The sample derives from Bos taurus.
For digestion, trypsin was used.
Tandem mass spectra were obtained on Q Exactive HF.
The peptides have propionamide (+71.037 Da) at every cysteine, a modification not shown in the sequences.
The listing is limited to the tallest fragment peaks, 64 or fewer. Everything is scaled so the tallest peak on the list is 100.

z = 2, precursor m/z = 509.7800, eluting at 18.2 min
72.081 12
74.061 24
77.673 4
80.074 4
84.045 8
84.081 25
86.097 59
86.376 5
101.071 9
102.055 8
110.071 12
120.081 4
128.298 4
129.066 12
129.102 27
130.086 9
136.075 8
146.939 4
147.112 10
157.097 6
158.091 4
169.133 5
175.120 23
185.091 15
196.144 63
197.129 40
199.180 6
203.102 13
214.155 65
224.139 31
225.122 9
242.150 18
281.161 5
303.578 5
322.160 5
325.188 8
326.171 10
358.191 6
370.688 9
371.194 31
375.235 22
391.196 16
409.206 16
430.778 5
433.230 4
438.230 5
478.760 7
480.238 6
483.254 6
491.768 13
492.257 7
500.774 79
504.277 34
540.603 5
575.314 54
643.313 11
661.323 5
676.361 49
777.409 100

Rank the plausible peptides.
* QITTAETVR 0.99

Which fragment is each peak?
  72.08 Imm-V
  74.06 Imm-T
  84.05 Imm-E-H2O
  86.10 Imm-L/I
  101.07 a1
  102.06 Imm-E
  158.09 y1-NH3
  175.12 y1
  185.09 internal TT-H2O
  203.10 internal TT
  214.16 a2
  224.14 b2-H2O
  225.12 b2-NH3
  242.15 b2
  325.19 b3-H2O
  326.17 b3-NH3
  375.24 y3
  500.77 precursor-H2O^2
  504.28 y4
  575.31 y5
  676.36 y6
  777.41 y7

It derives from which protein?
EMAP like 2 (EML2, A0A3Q1LJU5), residues 675 to 683.

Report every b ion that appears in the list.
b2.